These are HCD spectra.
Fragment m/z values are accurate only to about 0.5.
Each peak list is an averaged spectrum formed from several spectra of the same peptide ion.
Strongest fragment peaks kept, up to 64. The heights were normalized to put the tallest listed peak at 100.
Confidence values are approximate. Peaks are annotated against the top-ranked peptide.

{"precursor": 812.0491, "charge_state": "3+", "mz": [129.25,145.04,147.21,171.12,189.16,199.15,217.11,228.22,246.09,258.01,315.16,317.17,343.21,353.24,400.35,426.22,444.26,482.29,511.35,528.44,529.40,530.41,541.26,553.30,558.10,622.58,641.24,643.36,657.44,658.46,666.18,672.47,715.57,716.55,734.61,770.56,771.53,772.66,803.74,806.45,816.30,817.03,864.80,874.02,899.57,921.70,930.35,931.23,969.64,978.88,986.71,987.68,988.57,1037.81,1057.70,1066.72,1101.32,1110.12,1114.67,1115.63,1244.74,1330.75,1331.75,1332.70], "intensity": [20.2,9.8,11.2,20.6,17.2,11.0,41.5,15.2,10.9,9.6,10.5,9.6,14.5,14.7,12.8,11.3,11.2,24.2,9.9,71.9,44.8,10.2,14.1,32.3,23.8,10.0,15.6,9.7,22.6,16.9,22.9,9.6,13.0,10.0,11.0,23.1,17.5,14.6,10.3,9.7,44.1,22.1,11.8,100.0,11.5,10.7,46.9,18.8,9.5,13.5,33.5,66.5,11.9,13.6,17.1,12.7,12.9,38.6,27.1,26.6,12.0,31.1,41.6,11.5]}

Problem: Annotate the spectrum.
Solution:
147.21,y1 +K
528.44,y4 +PQR
657.44,y5 +E
770.56,y6 +L
899.57,y7 +E
986.71,y8 +S
1114.67,y10 +GA
558.10,y10^2+
622.58,y11^2+ +E
1330.75,y12 +S
666.18,y12^2+
715.57,y13^2+ +V
816.30,y15^2+ +SN
930.35,y17^2+ +LD
1037.81,y19^2+ +TN
217.11,b2 +TD
1066.72,b21^2+
129.25,y1-18
511.35,y4-17
199.15,b2-18
343.21,b4-18
444.26,b5-18
189.16,a2
1057.70,y9 or b21-18^2+
806.45,precursor-18^3+

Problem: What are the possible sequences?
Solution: TDSGTNLDSNVSEGASELEPQRK (prob. 99%)

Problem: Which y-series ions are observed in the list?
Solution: y1, y4, y5, y6, y7, y8, y10, y11, y12, y13, y15, y17 and y19.

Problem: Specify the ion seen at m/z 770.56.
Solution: The peak at m/z 770.56 is the ion y6, which here means the last 6 residues (LEPQRK), charge 1+.

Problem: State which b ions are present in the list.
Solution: b2 and b21.